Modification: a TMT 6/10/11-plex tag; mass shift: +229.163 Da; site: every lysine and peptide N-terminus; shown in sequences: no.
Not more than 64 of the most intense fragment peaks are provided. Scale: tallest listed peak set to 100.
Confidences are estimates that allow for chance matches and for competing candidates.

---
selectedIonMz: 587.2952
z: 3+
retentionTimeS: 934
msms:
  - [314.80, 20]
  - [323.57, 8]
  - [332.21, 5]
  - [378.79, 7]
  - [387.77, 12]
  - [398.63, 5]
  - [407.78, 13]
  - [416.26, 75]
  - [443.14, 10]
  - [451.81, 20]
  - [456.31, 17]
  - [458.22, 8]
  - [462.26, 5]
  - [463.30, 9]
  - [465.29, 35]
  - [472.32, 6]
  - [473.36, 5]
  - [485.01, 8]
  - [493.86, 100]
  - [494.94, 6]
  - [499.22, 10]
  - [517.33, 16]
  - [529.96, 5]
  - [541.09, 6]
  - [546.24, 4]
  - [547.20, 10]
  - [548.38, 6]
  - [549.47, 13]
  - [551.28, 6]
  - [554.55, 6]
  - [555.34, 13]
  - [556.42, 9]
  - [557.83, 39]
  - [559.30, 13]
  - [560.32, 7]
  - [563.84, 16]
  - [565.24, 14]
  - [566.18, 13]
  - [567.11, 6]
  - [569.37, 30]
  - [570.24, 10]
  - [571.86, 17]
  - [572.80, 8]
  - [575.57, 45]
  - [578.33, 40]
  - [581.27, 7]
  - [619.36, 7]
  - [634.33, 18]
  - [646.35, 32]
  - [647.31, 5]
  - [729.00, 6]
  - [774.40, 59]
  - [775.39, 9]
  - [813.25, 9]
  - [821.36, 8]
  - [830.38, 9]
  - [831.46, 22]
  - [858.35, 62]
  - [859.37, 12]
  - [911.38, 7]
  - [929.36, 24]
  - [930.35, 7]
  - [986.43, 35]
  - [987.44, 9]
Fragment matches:
547.20  y4
634.33  y5
858.35  y7
929.36  y8
465.29  y8 2+
986.43  y9
493.86  y9 2+
557.83  y10 2+
416.26  b2
517.33  b3
646.35  b4
774.40  b5
831.46  b6
451.81  b7 2+
563.84  b9 2+
729.00  b12 2+
911.38  y8-H2O
456.31  y8-H2O 2+
647.31  b4 M+1
775.39  b5 M+1
859.37  y7 M+1
930.35  y8 M+1
987.44  y9 M+1
ID: SVTEQGAE(-h2o)LSNEER, 0.85
Mods: dehydration on E8
Chemical formula: C69[13C]4H119N20[15N]O29
Theoretical neutral mass: 1758.8587 Da
Mass error: +2.9 ppm
Source protein: 14-3-3 protein zeta/delta (YWHAZ, P63104)
Precursor neutral mass: 1758.864 Da
Residues the ladder does not order: S1-V2, E8-L9, N11-E12, E13-R14

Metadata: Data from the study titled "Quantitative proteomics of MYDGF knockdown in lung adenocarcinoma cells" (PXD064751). The sample was taken from Homo sapiens. Proteolysis was carried out with trypsin. Spectra were acquired by CID fragmentation; the instrument was Orbitrap Fusion Lumos. MS2 resolution: low (0.5 m/z tolerance).